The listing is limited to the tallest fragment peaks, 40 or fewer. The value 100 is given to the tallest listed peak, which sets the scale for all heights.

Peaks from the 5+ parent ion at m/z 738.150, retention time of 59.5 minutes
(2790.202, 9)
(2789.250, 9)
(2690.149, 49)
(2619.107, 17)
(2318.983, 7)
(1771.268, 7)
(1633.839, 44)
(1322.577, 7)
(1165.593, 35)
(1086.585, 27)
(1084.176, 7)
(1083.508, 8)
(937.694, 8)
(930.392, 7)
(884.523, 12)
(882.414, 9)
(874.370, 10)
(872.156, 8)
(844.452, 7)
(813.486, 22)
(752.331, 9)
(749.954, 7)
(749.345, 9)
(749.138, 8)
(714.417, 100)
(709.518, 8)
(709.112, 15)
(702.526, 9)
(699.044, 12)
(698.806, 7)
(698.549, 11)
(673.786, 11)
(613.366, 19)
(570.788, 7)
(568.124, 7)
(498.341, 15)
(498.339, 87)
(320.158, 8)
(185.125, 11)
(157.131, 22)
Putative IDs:
  ALPGTPNLMHNEDSDEHDEKGDVVSDAVTDPLIR (uncertain)
Neutral mass: 3685.714 Da
Labelled peaks: 714.417 -> y6 | 498.339 -> y4 | 1086.585 -> y10 | 813.486 -> y7 | 613.366 -> y5 | 884.523 -> y8

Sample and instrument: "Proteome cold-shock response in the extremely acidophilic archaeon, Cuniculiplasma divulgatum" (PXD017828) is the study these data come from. Species sampled: Cuniculiplasma divulgatum. Sample conditions: strain: S5 (JCM 30642T); material: cells; medium: modified DSMZ medium 88. The peptides result from digestion with trypsin.